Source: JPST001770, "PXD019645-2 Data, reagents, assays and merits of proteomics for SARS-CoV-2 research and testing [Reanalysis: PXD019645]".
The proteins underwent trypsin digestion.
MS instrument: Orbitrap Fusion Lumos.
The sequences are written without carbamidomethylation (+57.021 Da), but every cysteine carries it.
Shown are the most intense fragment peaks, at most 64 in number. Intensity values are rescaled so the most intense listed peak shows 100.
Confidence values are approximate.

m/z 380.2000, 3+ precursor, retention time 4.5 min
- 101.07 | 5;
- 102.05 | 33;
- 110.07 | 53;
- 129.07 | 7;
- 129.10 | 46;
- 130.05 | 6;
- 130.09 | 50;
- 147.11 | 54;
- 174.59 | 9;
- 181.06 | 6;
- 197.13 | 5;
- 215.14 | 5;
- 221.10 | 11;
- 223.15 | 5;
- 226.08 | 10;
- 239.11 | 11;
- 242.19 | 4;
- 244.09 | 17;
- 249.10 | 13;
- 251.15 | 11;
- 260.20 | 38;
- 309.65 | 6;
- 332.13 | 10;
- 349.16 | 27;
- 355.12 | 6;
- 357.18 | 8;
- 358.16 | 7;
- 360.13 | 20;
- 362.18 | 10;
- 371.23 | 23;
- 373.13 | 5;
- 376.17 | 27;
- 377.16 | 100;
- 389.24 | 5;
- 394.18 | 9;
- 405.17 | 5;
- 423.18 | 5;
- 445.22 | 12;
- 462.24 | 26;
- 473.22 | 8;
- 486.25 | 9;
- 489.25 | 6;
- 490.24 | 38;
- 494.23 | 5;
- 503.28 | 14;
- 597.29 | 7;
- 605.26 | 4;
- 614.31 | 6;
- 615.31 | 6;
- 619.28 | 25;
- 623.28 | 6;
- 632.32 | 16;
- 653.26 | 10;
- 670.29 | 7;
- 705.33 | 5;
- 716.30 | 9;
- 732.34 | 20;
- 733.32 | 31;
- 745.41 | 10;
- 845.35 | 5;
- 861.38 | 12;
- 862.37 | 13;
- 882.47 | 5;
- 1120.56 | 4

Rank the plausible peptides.
#1 QQHLENELK (confidence 99%)

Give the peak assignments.
377.16: b3-NH3 | 147.11: y1 | 110.07: imm. H | 130.09: y1-NH3 | 129.10: y1-H2O | 490.24: b4-NH3 | 260.20: y2 | 102.05: imm. E | 733.32: b6-NH3 | 376.17: b3-H2O | 619.28: b5-NH3 | 371.23: y3-H2O | 732.34: b6-H2O | 244.09: int(EN) | 632.32: y5 | 503.28: y4 | 862.37: b7-NH3 | 861.38: b7-H2O | 239.11: b2-H2O | 251.15: int(HL) | 745.41: y6 | 226.08: int(EN-H2O) | 486.25: y4-NH3 | 394.18: b3 | 357.18: int(LEN) | 309.65: b5-H2O(2+) | 489.25: b4-H2O | 614.31: y5-H2O | 882.47: y7 | 389.24: y3 | 494.23: int(HLEN) | 223.15: int(HL-CO) | 101.07: a1 | 242.19: y2-H2O

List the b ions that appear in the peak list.
b3.

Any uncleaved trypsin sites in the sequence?
Zero.

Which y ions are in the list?
y1, y2, y3, y4, y5, y6 and y7.

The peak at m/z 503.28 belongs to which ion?
The annotation at m/z 503.28 is y4, which stands for the last 4 residues (NELK), charge 1+.